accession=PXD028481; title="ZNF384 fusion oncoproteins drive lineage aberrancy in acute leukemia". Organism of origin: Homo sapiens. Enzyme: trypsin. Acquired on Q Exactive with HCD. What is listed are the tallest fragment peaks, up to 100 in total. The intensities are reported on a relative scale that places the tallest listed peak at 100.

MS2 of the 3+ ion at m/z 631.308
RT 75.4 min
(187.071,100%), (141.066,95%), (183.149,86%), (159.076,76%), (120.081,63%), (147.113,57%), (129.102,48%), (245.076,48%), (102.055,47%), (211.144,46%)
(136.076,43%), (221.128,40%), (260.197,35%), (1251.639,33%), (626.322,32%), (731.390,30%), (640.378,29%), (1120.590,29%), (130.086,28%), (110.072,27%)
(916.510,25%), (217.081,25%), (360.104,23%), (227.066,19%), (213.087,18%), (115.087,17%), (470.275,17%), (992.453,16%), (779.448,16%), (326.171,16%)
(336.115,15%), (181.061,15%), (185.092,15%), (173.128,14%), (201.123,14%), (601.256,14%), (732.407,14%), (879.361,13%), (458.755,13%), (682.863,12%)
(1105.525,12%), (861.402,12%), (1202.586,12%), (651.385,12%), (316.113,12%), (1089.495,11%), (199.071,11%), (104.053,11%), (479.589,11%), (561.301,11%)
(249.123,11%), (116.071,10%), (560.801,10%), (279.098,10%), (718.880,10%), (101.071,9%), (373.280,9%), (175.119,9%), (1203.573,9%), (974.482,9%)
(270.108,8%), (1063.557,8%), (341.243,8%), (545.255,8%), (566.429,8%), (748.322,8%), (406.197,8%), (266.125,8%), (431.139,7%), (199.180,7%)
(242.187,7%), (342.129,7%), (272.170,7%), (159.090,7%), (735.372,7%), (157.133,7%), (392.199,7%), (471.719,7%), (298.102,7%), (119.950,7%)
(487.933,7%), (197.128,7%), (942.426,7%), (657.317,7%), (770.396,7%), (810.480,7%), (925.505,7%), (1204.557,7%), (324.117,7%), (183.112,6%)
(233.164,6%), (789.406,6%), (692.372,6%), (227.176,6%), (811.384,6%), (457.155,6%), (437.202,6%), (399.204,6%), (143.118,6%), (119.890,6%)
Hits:
#1 ADEDPIMGFHQMFLLK (confidence 0.99)
Modified residues: none | Cleavages seen: 12 of 15 | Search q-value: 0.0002 | Measured neutral mass: 1890.902 Da | Stretches of unproven order: A1-D2, G8-F9, M12-F13
Ion assignments: 147.113: y1+; 260.197: y2+; 373.280: y3+; 651.385: y5+; 779.448: y6+; 916.510: y7+; 458.755: y7++; 1120.590: y9+; 560.801: y9++; 1251.639: y10+; 626.322: y10++; 682.863: y11++; 731.390: y12++; 187.071: b2+; 316.113: b3+; 431.139: b4+; 129.102: y1-H2O+; 130.086: y1-NH3+; 242.187: y2-H2O+; 298.102: b3-H2O+; 159.076: a2+; 324.117: int(EDP-H2O); 326.171: int(DPI); 342.129: int(EDP); 360.104: int(DED); 392.199: int(MFL); 399.204: int(PIMG); 457.155: int(DEDP); 101.071: imm Q; 102.055: imm E; 104.053: imm M; 110.072: imm H; 120.081: imm F; 561.301: y9++ 13C